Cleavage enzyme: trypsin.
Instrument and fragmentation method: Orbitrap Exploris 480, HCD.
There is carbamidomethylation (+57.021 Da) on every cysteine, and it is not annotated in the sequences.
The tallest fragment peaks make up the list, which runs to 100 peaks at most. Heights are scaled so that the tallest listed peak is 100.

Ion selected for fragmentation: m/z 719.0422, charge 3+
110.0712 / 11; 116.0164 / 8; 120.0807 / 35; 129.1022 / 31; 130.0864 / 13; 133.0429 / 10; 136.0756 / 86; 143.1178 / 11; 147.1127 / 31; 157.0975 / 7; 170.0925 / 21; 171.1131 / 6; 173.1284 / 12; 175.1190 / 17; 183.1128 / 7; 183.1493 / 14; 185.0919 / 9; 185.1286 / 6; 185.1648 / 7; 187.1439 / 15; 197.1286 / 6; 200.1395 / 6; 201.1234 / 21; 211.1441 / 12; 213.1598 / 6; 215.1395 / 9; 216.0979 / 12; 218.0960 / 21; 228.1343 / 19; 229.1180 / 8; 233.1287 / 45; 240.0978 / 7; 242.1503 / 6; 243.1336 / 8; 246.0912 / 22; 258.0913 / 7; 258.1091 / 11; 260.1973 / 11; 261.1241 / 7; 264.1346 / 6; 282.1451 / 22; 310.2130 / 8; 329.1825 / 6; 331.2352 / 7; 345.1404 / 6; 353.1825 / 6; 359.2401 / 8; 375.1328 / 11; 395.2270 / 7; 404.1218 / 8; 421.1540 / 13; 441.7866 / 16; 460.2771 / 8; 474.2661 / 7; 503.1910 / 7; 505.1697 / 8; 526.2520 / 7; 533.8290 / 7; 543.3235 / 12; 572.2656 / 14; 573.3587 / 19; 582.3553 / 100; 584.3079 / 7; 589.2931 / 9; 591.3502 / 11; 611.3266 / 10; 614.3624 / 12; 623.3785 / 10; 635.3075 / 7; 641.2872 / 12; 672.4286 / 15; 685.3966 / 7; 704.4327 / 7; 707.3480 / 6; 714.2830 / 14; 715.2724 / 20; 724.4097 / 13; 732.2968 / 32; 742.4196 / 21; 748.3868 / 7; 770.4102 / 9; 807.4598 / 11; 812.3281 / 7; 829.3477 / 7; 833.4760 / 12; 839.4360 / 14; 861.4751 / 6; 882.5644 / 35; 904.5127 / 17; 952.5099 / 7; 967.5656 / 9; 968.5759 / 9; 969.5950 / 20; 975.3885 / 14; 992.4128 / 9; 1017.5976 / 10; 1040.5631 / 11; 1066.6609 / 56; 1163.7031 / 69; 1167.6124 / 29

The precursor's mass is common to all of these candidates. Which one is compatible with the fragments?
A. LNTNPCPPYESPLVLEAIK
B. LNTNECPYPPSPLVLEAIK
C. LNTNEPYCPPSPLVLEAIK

LNTNECPYPPSPLVLEAIK, choice B. b and y ions matched to peaks: 11 for A, 19 for B and 17 for C.

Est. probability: 0.99
Peaks accounted for: 147.1127 y1, 260.1973 y2, 331.2352 y3, 460.2771 y4, 573.3587 y5, 672.4286 y6, 882.5644 y8, 441.7866 y8 2+, 969.5950 y9, 1066.6609 y10, 533.8290 y10 2+, 1163.7031 y11, 582.3553 y11 2+, 228.1343 b2, 329.1825 b3, 572.2656 b5, 732.2968 b6, 829.3477 b7, 992.4128 b8, 129.1022 y1-H2O, 130.0864 y1-NH3, 714.2830 b6-H2O, 715.2724 b6-NH3, 812.3281 b7-NH3, 975.3885 b8-NH3, 200.1395 a2, 157.0975 int. PS-CO, 183.1493 int. PL-CO, 185.0919 int. PS, 185.1286 int. AI, 185.1648 int. LV-CO, 211.1441 int. PL, 213.1598 int. LV, 215.1395 int. LE-CO, 216.0979 int. NT, 233.1287 int. PY-CO, 243.1336 int. LE, 258.0913 int. CP, 261.1241 int. PY, 264.1346 int. PPS-H2O, 282.1451 int. PPS, 310.2130 int. PLV, 345.1404 int. TNE, 395.2270 int. PSPL, 404.1218 int. NEC, 421.1540 int. CPY, 505.1697 int. TNEC, 591.3502 int. PPSPLV, 623.3785 int. PLVLEA, 133.0429 immonium C(cam), 136.0756 immonium Y